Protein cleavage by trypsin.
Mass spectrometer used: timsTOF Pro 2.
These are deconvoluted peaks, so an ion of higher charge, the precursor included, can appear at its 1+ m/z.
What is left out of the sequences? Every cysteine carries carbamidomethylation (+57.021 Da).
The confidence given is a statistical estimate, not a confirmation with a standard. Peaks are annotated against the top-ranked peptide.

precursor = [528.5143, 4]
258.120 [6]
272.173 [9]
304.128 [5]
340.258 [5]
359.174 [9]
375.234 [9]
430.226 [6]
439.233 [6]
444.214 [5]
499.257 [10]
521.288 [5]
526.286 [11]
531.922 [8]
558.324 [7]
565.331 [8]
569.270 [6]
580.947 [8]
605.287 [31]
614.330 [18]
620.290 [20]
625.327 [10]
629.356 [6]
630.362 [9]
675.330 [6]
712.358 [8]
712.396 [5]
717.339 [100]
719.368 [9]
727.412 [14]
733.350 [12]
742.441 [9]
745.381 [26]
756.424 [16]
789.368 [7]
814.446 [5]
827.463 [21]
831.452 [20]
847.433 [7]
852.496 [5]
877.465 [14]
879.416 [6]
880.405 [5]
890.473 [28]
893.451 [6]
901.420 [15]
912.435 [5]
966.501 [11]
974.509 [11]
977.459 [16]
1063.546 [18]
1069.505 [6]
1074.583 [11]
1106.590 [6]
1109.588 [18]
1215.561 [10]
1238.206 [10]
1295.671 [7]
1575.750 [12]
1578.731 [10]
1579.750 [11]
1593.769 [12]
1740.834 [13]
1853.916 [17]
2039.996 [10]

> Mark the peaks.
y5 620.290
y6 717.339
y6^2 359.174
y7 880.405
y8 977.459
y10 1215.561
y12^2 733.350
y13 1593.769
y13^3 531.922
y14 1740.834
y14^3 580.947
y15 1853.916
y16 2039.996
b2 258.120
b8^2 499.257
y13-H2O 1575.750

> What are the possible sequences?
AWLFQHLTHPYPSEEQK
Confidence: high